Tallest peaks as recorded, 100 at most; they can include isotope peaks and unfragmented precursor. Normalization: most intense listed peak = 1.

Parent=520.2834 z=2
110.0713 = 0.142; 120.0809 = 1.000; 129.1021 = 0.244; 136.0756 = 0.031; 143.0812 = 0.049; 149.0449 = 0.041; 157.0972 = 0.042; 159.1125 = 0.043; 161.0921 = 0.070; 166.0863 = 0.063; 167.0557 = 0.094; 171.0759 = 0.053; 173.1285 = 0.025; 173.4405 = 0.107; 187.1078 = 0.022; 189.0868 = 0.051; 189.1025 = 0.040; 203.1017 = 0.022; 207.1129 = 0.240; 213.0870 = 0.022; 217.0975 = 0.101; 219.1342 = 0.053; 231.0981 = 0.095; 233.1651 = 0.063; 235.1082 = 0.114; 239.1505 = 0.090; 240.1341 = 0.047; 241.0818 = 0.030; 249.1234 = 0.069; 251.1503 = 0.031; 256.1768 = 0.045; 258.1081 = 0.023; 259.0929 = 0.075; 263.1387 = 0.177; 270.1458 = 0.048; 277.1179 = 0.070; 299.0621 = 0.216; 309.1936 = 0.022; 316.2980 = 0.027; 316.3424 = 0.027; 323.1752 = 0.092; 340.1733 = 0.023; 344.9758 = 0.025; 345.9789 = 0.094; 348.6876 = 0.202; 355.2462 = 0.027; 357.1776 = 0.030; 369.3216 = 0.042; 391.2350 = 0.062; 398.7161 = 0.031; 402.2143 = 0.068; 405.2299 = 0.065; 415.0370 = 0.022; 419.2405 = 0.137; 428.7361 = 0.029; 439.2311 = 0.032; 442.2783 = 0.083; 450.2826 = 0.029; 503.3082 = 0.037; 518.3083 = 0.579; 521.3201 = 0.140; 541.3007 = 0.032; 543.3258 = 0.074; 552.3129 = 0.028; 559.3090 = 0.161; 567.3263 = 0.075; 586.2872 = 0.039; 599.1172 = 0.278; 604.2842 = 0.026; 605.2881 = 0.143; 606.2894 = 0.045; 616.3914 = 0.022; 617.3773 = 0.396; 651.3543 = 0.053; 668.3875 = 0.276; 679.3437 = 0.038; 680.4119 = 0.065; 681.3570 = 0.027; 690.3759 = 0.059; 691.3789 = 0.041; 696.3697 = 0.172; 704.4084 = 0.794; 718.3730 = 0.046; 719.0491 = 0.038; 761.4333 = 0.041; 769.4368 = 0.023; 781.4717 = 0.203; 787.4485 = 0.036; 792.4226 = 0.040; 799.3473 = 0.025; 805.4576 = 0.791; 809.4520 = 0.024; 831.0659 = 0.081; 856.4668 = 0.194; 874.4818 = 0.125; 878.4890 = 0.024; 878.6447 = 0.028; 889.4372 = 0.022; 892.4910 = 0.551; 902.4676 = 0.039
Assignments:
Imm-F 120.08
int(SV-CO) 159.11
int(ST-CO) 161.09
y1 166.09
int(ST-H2O) 171.08
int(SV) 187.11
int(ST) 189.09
a2 207.11
b2-H2O 217.10
b2 235.11
int(VR) 256.18
y2 263.14
y5^2+ 309.19
int(VVR) 355.25
y3-NH3 402.21
y3 419.24
b8-H2O^2+ 428.74
int(SVVR) 442.28
y4 518.31
y5 617.38
y6 704.41
y7-H2O 787.45
y7 805.46
b8-H2O 856.47
b8 874.48
y8 892.49
Possible identities:
- FSTSVVRPF: 99%
Modifications: none
Monoisotopic mass: 1038.5498 Da
Matched intensity: 54%
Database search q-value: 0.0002
Source protein: ATP synthase peripheral stalk subunit OSCP, mitochondrial (ATP5PO, P48047)
Location: 16-24
Species: Homo sapiens
Measured neutral mass: 1038.552 Da
Residues the ladder does not order: none

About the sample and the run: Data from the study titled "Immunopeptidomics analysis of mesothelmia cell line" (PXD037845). The biological material was derived from Homo sapiens. Protease digestion: not performed. Tandem mass spectra were obtained on Orbitrap Fusion.